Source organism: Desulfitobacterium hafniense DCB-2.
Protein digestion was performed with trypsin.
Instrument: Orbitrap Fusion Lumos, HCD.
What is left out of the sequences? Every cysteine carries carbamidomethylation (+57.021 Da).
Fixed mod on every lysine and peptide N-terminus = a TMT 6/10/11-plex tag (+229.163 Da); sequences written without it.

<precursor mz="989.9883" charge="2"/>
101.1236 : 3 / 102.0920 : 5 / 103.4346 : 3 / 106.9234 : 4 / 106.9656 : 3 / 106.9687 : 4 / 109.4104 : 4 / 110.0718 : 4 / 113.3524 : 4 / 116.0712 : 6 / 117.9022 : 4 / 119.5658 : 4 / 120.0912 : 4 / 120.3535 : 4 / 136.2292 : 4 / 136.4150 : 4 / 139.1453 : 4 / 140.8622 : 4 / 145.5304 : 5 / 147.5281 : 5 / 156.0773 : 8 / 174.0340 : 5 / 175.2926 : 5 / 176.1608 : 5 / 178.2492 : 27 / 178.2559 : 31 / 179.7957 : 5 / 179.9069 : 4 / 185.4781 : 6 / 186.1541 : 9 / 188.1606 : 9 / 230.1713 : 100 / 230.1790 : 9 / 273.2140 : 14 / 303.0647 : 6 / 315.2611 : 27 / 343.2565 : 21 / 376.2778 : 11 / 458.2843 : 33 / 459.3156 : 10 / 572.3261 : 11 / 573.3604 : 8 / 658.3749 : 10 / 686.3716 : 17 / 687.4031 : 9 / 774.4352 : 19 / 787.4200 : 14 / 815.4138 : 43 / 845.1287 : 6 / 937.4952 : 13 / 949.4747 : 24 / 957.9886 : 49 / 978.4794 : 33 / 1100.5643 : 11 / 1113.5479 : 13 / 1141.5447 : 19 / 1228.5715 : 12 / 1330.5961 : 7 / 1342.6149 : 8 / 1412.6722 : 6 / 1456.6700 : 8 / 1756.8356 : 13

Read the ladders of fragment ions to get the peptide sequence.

In neutral form, the 2+ precursor at m/z 989.9883 has a mass of 1977.962 Da.

Reading from the N-terminal end, the b series starts at a proton (1.007):
b1 343.2565: +342.2492 = L/I with the terminal +229.16
b2 458.2843: +115.0278 = D
b3 572.3261: +114.0418 = N
b4 686.3716: +114.0455 = N
b5 815.4138: +129.0422 = E
b6 978.4794: +163.0656 = Y
b7 1141.5447: +163.0653 = Y
b8 1228.5715: +87.0268 = S
b9 1342.6149: +114.0434 = N
b10 1456.6700: +114.0551 = N
Taking water and the last b ion from MH+ leaves 504.29 = a gap consistent with K(+229.16) + M(+15.99)

These singly charged ions give only part of the sequence: LDNNEYYSNN<gap 504.29>. I and L are not distinguished.

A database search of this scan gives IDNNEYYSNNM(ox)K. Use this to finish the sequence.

The gap of 504.29 is M(ox)K(tmt), calculated 504.293.
Calculated mass 1977.951 Da; observed 1977.962 Da.

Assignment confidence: confident
Assigned peaks:
376.2778: y1
343.2565: b1
458.2843: b2
572.3261: b3
686.3716: b4
815.4138: b5
978.4794: b6
1141.5447: b7
1228.5715: b8
1342.6149: b9
1456.6700: b10
459.3156: y2-CH4SO
573.3604: y3-CH4SO
687.4031: y4-CH4SO
774.4352: y5-CH4SO
937.4952: y6-CH4SO
1100.5643: y7-CH4SO
315.2611: a1
658.3749: a4
787.4200: a5
1113.5479: a7
957.9886: precursor-CH4SO++
230.1713: tag ion